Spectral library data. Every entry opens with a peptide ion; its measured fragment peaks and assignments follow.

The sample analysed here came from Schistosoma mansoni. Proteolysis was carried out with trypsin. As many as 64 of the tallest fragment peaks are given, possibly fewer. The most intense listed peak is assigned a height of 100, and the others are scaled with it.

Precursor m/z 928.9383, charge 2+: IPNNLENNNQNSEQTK
BEGIN PEAKS
[128.14, 6]
[129.10, 19] = y1-H2O
[130.09, 8] = y1-NH3
[147.11, 9] = y1
[175.12, 27]
[200.23, 5]
[211.14, 7] = b2
[212.10, 34]
[229.09, 8]
[230.15, 9] = y2-H2O
[248.16, 28] = y2
[303.50, 10]
[325.15, 6]
[325.19, 7] = b3
[326.15, 29] = int PNN
[327.13, 6]
[357.64, 5]
[358.21, 9] = y3-H2O
[359.19, 11] = y3-NH3
[376.22, 9] = y3
[394.09, 18]
[394.13, 29]
[394.16, 11]
[394.21, 10]
[411.23, 11] = a4
[439.23, 46] = b4
[497.27, 8]
[505.27, 14] = y4
[513.30, 6]
[524.32, 7]
[540.17, 8]
[567.33, 6]
[568.27, 12] = int PNNLE
[584.12, 7]
[592.30, 14] = y5
[613.30, 12]
[628.53, 7]
[635.42, 6]
[693.38, 8]
[706.34, 23] = y6
[782.31, 11]
[799.34, 16]
[800.35, 100]
[817.37, 10] = y7-NH3
[863.39, 15] = y15-H2O++
[881.40, 12]
[893.40, 28]
[906.45, 9]
[907.23, 8]
[910.43, 22]
[911.41, 32]
[948.44, 20] = y8
[1055.88, 9]
[1062.48, 14] = y9
[1162.56, 30]
[1163.58, 39]
[1176.53, 34] = y10
[1288.55, 12] = y11-NH3
[1305.57, 42] = y11
[1351.51, 11]
[1418.64, 21] = y12
[1532.69, 17] = y13
[1576.38, 65]
[1576.63, 53]
END PEAKS
Posterior probability: 99%

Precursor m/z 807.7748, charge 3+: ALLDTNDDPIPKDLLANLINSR
BEGIN PEAKS
[173.13, 3]
[175.12, 3] = y1
[183.11, 3]
[183.15, 5]
[185.13, 31] = b2
[186.09, 2] = int AN
[201.12, 5]
[212.10, 3]
[215.14, 2]
[224.54, 2]
[226.16, 12] = int PK
[239.11, 2]
[240.10, 2]
[243.10, 3]
[243.13, 3]
[249.31, 2]
[254.15, 3]
[264.08, 2]
[269.14, 2]
[304.16, 12]
[317.28, 2]
[341.18, 5] = int PKD
[345.10, 3] = int NDD
[376.20, 6] = y3
[385.16, 2]
[391.57, 14]
[395.74, 2]
[406.16, 4]
[437.99, 2]
[442.16, 2] = int NDDP
[461.09, 4]
[480.63, 3]
[489.28, 8] = y4
[523.22, 3]
[526.04, 3]
[545.79, 2]
[561.18, 3]
[563.30, 4]
[567.35, 4] = int PKDLL
[602.36, 3] = y5
[716.41, 24] = y6
[731.10, 3]
[787.44, 30] = y7
[825.43, 4]
[833.44, 5]
[862.41, 3]
[900.53, 25] = y8
[1013.61, 26] = y9
[1023.15, 4]
[1024.54, 8]
[1063.04, 4]
[1100.61, 4]
[1128.63, 21] = y10
[1304.64, 19]
[1353.79, 100] = y12
[1520.74, 6]
[1564.93, 18]
[1566.27, 48]
[2236.45, 5]
[2267.99, 7]
END PEAKS
Posterior probability: 99%

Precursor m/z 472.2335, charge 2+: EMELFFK
BEGIN PEAKS
[70.07, 87]
[72.08, 13]
[74.06, 4]
[80.78, 2]
[84.05, 20] = immonium E-H2O
[84.08, 37] = immonium K-NH3
[86.10, 96] = immonium L/I
[100.88, 2]
[101.07, 5]
[102.06, 46] = a1
[104.05, 9] = immonium M
[105.07, 9]
[110.07, 6]
[120.08, 53] = immonium F
[123.01, 4]
[129.10, 39] = y1-H2O
[130.09, 23] = y1-NH3
[133.06, 9]
[136.08, 10]
[147.11, 47] = y1
[167.08, 100]
[181.06, 4]
[185.09, 19]
[185.13, 2]
[187.14, 6]
[197.13, 8]
[198.54, 9]
[211.14, 2]
[213.09, 16]
[215.09, 21]
[215.14, 8] = int EL-CO
[216.10, 23]
[230.11, 89]
[233.10, 15] = a2
[233.17, 5] = int LF-CO
[243.08, 24] = b2-H2O
[243.13, 12] = int EL
[254.15, 8]
[261.09, 3] = b2
[261.16, 6] = int LF
[267.15, 15] = int FF-CO
[272.16, 4]
[276.17, 6] = y2-H2O
[284.16, 4]
[294.18, 65] = y2
[295.14, 6] = int FF
[329.18, 10]
[343.20, 3]
[344.13, 4]
[367.24, 5]
[372.12, 19] = b3-H2O
[372.19, 7] = int ELF-H2O
[381.18, 2]
[383.19, 3]
[390.20, 10] = int ELF
[398.20, 3]
[441.25, 55] = y3
[451.23, 2]
[469.24, 6]
[511.29, 3]
[554.33, 24] = y4
[665.37, 20] = y5-H2O
[683.38, 30] = y5
[772.81, 2]
END PEAKS
Posterior probability: 99%

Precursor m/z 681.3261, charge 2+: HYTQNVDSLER
BEGIN PEAKS
[99.78, 2]
[101.07, 1] = immonium Q
[105.81, 1]
[110.07, 72] = immonium H
[112.09, 1] = immonium R-NH3
[121.08, 1]
[129.10, 2]
[132.31, 1]
[136.08, 8] = immonium Y
[138.07, 4]
[147.12, 1]
[158.09, 2] = y1-NH3
[166.06, 1]
[170.62, 2]
[175.12, 11] = y1
[198.43, 11]
[216.10, 4]
[217.72, 1]
[228.11, 7]
[230.11, 1] = int TQ
[244.13, 1]
[256.11, 1]
[262.15, 1]
[273.13, 43] = a2
[273.38, 1]
[299.14, 2]
[301.13, 56] = b2
[340.14, 8]
[399.75, 6]
[504.28, 33] = y4
[528.93, 2]
[594.86, 2]
[619.31, 5] = y5
[669.07, 2]
[673.58, 2]
[718.37, 6] = y6
[798.41, 4]
[826.50, 3]
[826.59, 2]
[827.99, 2]
[832.42, 17] = y7
[886.46, 9]
[936.37, 3]
[943.45, 4] = y8-NH3
[960.47, 17] = y8
[973.49, 7]
[1010.69, 2]
[1017.49, 4]
[1043.51, 16] = y9-H2O
[1061.52, 100] = y9
[1206.57, 3] = y10-H2O
[1224.59, 33] = y10
[1249.57, 3]
[1258.74, 3]
END PEAKS
Posterior probability: 99%

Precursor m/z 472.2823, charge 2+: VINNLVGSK
BEGIN PEAKS
[69.07, 3]
[70.03, 1]
[72.08, 74] = immonium V
[74.06, 2]
[80.73, 1]
[80.74, 2]
[80.74, 2]
[84.04, 4]
[84.08, 13] = immonium K-NH3
[86.10, 100] = immonium L/I
[87.06, 3] = immonium N
[88.04, 4]
[97.49, 1]
[97.49, 1]
[101.07, 1]
[102.06, 1]
[110.07, 11]
[120.08, 4]
[129.10, 16] = y1-H2O
[130.09, 3] = y1-NH3
[136.08, 1]
[139.12, 16]
[147.11, 6] = y1
[175.12, 4]
[184.07, 1]
[185.16, 71] = a2
[198.31, 4]
[199.11, 1]
[201.12, 1]
[209.14, 1]
[212.07, 1]
[213.16, 11] = b2
[226.12, 1]
[228.13, 4] = int IN
[229.09, 14] = int NN
[230.08, 1]
[234.14, 4] = y2
[273.16, 1] = y3-H2O
[291.17, 24] = y3
[297.16, 1]
[303.21, 1]
[314.18, 1]
[325.15, 1]
[327.20, 2] = b3
[342.18, 27] = int INN
[379.20, 1]
[385.26, 4]
[390.23, 19] = y4
[396.23, 1]
[441.24, 6] = b4
[455.26, 1] = int INNL
[484.32, 2]
[503.32, 7] = y5
[509.65, 1]
[600.33, 1] = y6-NH3
[617.36, 13] = y6
[697.35, 2]
[713.47, 1]
[714.38, 11] = y7-NH3
[731.40, 60] = y7
[742.37, 2]
[827.46, 2] = y8-NH3
[844.49, 15] = y8
[850.80, 1]
END PEAKS
Posterior probability: 99%

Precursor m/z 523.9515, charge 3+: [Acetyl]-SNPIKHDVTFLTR
BEGIN PEAKS
[110.07, 13] = immonium H
[112.04, 38]
[116.07, 2]
[120.08, 15] = immonium F
[129.10, 35]
[130.05, 8] = b1
[130.09, 6]
[136.08, 16]
[147.11, 15]
[158.09, 3] = y1-NH3
[175.12, 21] = y1
[183.15, 21] = int PI-CO
[184.07, 6]
[185.09, 4]
[187.11, 15] = int DV-CO
[187.14, 4] = int LT-CO
[197.13, 3] = int LT-H2O
[198.15, 14]
[211.14, 8] = int PI
[215.10, 5] = int DV
[215.14, 4] = int LT
[221.13, 7] = int TF-CO
[226.08, 13] = b2-H2O
[231.12, 12]
[242.19, 3] = int IK
[249.12, 2] = int TF
[253.09, 6] = int HD
[259.14, 8] = y2-NH3
[275.14, 7]
[276.17, 9] = y2
[292.17, 3]
[308.16, 3]
[310.18, 25]
[339.24, 3] = int PIK
[341.15, 3] = b3
[372.22, 5] = y3-NH3
[389.25, 25] = y3
[393.42, 5]
[393.47, 7]
[393.49, 5]
[414.27, 3]
[458.29, 4]
[536.32, 64] = y4
[547.27, 9]
[591.33, 20] = int PIKHD
[619.36, 2] = y5-H2O
[637.37, 100] = y5
[688.34, 2]
[690.39, 2] = int PIKHDV
[701.37, 4] = b6-H2O
[736.44, 38] = y6
[817.38, 8] = b7-NH3
[824.78, 2]
[834.42, 10]
[851.46, 35] = y7
[852.45, 13]
[916.45, 3] = b8-NH3
[988.52, 59] = y8
[1116.62, 15] = y9
[1163.37, 3]
[1443.86, 4]
[1484.67, 3]
[1573.73, 25]
[1573.98, 19]
END PEAKS
Posterior probability: 99%